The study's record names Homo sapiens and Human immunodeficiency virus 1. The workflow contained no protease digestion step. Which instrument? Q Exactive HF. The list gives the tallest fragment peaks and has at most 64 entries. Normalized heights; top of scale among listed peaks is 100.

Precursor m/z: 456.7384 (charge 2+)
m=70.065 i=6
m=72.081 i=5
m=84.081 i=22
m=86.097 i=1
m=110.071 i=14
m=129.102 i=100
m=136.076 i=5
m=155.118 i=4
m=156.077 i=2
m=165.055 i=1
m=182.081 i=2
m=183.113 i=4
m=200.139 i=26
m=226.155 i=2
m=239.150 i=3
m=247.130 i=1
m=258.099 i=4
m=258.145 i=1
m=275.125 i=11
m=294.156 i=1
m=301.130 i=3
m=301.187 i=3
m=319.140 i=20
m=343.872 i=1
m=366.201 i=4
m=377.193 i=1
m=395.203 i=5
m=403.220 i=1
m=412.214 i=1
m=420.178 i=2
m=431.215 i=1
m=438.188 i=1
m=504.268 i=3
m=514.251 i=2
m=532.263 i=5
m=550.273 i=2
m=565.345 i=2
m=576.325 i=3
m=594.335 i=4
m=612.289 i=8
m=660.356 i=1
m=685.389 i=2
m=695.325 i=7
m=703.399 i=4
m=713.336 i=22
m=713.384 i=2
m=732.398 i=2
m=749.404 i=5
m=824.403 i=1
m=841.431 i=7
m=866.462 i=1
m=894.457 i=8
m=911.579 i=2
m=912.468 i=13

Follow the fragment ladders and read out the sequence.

Precursor record: m/z 456.7384 | charge 2+ | neutral mass 911.462 Da.

y series (read from the C-terminus; start 19.018, water plus a proton):
y1 182.081: +163.063 = Y
y2 319.140: +137.059 = H
y? 612.289: +293.149 = possibly H + R (order not shown)
y? 713.336: +101.047 = T
y? 841.431: +128.095 = K
How far from the last y ion to MH+? 71.04 = A

Reading the b ions from the N-terminus, with a proton (1.007) as the start:
b2 200.139: +199.132 = possibly A + K (order not shown)
b3 301.187: +101.048 = T
b? 594.335: +293.148 = possibly H + R (order not shown)
Gap from the last b ion to MH+ - H2O: 300.12 = possibly H + Y, or N + W (order not shown)

These steps get as far as AKT{293.148}HY, leaving the gaps open.

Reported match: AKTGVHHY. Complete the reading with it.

Gap 293.148 -> GVH (293.149)
Whole peptide: calculated 911.461 Da, measured 911.462.

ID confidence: 0.99
Matched peaks: Imm-V at 72.081; Imm-K-17 at 84.081; Imm-H at 110.071; Imm-Y at 136.076; y1 at 182.081; b2-17 at 183.113; b2 at 200.139; internal TGV at 258.145; internal GVH at 294.156; y2-18 at 301.130; b3 at 301.187; y2 at 319.140; b7^2 at 366.201; internal TGVH at 395.203; y7-18^2 at 412.214; internal GVHH at 431.215; y3-18 at 438.188; b6-18 at 576.325; b6 at 594.335; y5 at 612.289; y6-18 at 695.325; y6 at 713.336; b7-18 at 713.384; y7-17 at 824.403; y7 at 841.431; precursor at 912.468